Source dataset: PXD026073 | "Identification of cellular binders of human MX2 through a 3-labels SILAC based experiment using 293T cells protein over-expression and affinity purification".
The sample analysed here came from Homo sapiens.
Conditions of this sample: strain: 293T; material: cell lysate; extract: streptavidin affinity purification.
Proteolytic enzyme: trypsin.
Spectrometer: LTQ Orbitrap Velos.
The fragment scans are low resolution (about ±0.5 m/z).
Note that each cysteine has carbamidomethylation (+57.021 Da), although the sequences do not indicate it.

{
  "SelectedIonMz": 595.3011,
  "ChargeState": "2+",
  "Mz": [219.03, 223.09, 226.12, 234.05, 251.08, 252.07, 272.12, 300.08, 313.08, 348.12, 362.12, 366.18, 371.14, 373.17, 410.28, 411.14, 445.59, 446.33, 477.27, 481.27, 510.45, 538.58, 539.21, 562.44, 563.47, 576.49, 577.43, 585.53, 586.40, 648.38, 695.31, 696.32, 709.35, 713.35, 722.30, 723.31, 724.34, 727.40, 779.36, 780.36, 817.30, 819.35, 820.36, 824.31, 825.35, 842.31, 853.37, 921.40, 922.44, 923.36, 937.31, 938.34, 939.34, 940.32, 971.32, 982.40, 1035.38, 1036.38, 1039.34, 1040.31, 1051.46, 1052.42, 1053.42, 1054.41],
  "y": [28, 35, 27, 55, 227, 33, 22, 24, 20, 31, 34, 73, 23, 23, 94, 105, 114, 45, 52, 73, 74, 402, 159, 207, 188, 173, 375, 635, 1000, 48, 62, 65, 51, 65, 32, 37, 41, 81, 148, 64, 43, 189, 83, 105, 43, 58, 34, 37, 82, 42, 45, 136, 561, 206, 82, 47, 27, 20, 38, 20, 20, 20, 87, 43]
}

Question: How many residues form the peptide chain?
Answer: The peptide is 10 residues long.

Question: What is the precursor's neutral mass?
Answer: 1188.588 Da, obtained as 2 × (m/z − 1.00728).

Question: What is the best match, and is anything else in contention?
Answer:
#1 IHCGLQDSQK[Label:2H(4)] (99%)

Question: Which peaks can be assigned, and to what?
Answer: 366.18: y(3) | 481.27: y(4) | 722.30: y(6) | 779.36: y(7) | 939.34: y(8) | 538.58: y(9)(2+) | 251.08: b(2) | 411.14: b(3) | 709.35: b(6) | 824.31: b(7) | 1039.34: b(9) | 348.12: y(3)-H2O | 921.40: y(8)-H2O | 922.44: y(8)-NH3 | 223.09: a(2) | 586.40: p-H2O(2+) | 780.36: y(7)+i | 825.35: b(7)+i | 923.36: y(8)-NH3+i | 940.32: y(8)+i | 1040.31: b(9)+i

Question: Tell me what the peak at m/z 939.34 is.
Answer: The peak at m/z 939.34 is y(8): the last 8 residues (CGLQDSQK), charge 1+.

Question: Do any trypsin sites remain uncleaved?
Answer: No site was missed.

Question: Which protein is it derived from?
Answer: DNA polymerase epsilon catalytic subunit A (POLE, Q07864), residues 1933 to 1942.

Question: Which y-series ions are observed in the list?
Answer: y3, y4, y6, y7, y8 and y9.